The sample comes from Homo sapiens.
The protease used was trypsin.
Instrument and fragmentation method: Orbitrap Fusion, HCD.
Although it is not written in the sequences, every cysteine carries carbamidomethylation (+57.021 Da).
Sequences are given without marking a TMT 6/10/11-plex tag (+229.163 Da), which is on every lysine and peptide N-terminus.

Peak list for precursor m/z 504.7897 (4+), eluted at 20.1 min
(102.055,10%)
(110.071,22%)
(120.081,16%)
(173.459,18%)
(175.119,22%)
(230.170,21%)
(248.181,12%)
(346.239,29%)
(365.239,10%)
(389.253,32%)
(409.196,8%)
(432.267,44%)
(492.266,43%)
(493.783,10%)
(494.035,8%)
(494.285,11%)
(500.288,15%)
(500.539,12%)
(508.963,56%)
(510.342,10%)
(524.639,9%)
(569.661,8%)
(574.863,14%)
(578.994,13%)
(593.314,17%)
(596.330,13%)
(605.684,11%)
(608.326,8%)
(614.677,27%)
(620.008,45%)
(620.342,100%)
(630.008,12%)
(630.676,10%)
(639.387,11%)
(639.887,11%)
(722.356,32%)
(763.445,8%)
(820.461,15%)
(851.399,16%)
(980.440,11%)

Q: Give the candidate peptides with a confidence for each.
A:
1) FDTEEEFKKR: very high, 99%

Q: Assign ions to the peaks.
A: 175.119 y1, 346.239 y4³⁺, 389.253 y5³⁺, 432.267 y6³⁺, 508.963 y8³⁺, 820.461 y9²⁺, 492.266 b2, 593.314 b3, 722.356 b4, 851.399 b5, 980.440 b6, 614.677 b9³⁺, 510.342 y4-NH3²⁺, 574.863 y5-NH3²⁺, 639.387 y6-NH3²⁺, 500.288 prec-H2O⁴⁺, 102.055 Imm-E, 120.081 Imm-F, 230.170 whole tag, 500.539 prec-H2O⁴⁺ 13C, 639.887 y6-NH3²⁺ 13C

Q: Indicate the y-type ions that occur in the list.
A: y1, y4, y5, y6, y8 and y9.

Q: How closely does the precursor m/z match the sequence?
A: We calculate m/z 504.7897, so the error is 0.0 ppm.

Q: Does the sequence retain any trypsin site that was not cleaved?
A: Cleavage was missed after K8 and K9, for a total of 2.